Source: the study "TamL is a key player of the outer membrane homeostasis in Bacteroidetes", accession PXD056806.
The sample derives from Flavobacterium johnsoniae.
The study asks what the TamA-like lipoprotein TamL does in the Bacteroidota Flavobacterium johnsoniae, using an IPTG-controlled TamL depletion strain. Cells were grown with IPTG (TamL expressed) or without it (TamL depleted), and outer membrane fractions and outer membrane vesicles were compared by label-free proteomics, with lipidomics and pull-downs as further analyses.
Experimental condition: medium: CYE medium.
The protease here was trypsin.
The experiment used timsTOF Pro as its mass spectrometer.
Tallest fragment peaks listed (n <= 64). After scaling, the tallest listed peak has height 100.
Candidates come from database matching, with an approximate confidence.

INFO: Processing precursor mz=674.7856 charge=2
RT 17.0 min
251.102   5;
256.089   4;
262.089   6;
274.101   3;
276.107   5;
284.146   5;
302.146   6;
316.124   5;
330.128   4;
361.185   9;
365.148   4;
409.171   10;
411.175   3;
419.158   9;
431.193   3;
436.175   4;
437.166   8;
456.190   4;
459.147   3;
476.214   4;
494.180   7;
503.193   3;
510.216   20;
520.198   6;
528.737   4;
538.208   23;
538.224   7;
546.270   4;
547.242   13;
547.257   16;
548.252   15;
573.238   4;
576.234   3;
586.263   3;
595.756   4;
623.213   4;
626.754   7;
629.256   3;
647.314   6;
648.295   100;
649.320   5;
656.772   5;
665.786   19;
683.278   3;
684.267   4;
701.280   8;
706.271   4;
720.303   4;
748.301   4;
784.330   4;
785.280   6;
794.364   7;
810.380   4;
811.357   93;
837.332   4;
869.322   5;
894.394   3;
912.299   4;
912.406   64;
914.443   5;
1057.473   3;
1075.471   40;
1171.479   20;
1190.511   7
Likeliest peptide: ADSFSTSDFESR
P(correct): 0.60
Other candidates: -
Explained peaks: b3-H2O = 256.089, b3 = 274.101, y8-NH3 2+ = 456.190, y10-NH3 2+ = 573.238, prec-H2O 2+ = 665.786, y9-H2O = 1057.473, y9 = 1075.471